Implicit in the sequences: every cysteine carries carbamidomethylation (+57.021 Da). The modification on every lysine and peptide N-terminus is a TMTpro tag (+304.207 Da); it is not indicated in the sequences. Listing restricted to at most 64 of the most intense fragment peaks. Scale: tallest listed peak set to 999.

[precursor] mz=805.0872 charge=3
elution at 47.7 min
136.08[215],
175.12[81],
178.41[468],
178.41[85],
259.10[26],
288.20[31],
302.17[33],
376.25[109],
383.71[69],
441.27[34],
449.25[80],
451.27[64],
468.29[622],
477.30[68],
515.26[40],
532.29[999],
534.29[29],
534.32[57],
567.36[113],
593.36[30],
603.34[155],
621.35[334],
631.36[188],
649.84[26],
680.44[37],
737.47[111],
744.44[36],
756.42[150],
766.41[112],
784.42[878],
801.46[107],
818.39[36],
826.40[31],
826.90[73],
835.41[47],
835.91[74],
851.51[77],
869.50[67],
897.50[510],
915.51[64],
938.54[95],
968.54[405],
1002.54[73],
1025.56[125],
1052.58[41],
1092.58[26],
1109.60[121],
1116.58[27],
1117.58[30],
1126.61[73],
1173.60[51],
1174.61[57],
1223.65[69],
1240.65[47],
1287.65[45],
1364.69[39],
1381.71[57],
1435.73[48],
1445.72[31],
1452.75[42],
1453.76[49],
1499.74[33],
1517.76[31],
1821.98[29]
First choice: ATGSYIAGTNGNSNGLVPM[Oxidation]LR (99%)
Elemental formula: C96[13C]7H170N28[15N]2O34S
Calculated monoisotopic mass: 2412.2392 Da
Precursor error: +0.2 ppm
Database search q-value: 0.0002
Species: Homo sapiens
Stretches of unproven order: P18-M19
Interpreted peaks:
136.08[215] (imm. Y),
175.12[81] (y1),
178.41[468] (?),
178.41[85] (?),
259.10[26] (int. GNS),
288.20[31] (y2),
302.17[33] (?),
376.25[109] (b1),
383.71[69] (?),
441.27[34] (?),
449.25[80] (?),
451.27[64] (?),
468.29[622] (y4-CH4SO),
477.30[68] (b2),
515.26[40] (y4-NH3),
532.29[999] (y4),
534.29[29] (?),
534.32[57] (b3),
567.36[113] (y5-CH4SO),
593.36[30] (a4),
603.34[155] (b4-H2O),
621.35[334] (b4),
631.36[188] (y5),
649.84[26] (?),
680.44[37] (y6-CH4SO),
737.47[111] (y7-CH4SO),
744.44[36] (y6),
756.42[150] (a5),
766.41[112] (b5-H2O),
784.42[878] (b5),
801.46[107] (y7),
818.39[36] (?),
826.40[31] (?),
826.90[73] (?),
835.41[47] (?),
835.91[74] (?),
851.51[77] (y8-CH4SO),
869.50[67] (a6),
897.50[510] (b6),
915.51[64] (y8),
938.54[95] (y9-CH4SO),
968.54[405] (b7),
1002.54[73] (y9),
1025.56[125] (b8),
1052.58[41] (y10-CH4SO),
1092.58[26] (?),
1109.60[121] (y11-CH4SO),
1116.58[27] (y10),
1117.58[30] (y10+i),
1126.61[73] (b9),
1173.60[51] (y11),
1174.61[57] (y11+i),
1223.65[69] (y12-CH4SO),
1240.65[47] (b10),
1287.65[45] (y12),
1364.69[39] (?),
1381.71[57] (y14-CH4SO),
1435.73[48] (?),
1445.72[31] (y14),
1452.75[42] (y15-CH4SO),
1453.76[49] (y15-CH4SO+i),
1499.74[33] (y15-NH3),
1517.76[31] (?),
1821.98[29] (?)

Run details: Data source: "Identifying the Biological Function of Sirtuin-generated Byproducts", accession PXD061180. The sample is from Homo sapiens. Recorded for this sample: strain: HCT116; material: cell lysate; extract: soluble fraction after 48-58 °C heat gradient; multiplexed treatments: water control, O-acetyl-ADP-ribose, ADP-ribose, nicotinamide, NAD, AMP (1 mM each). Proteins were subjected to digestion with trypsin. Instrument: Orbitrap Fusion Lumos; fragmentation: HCD.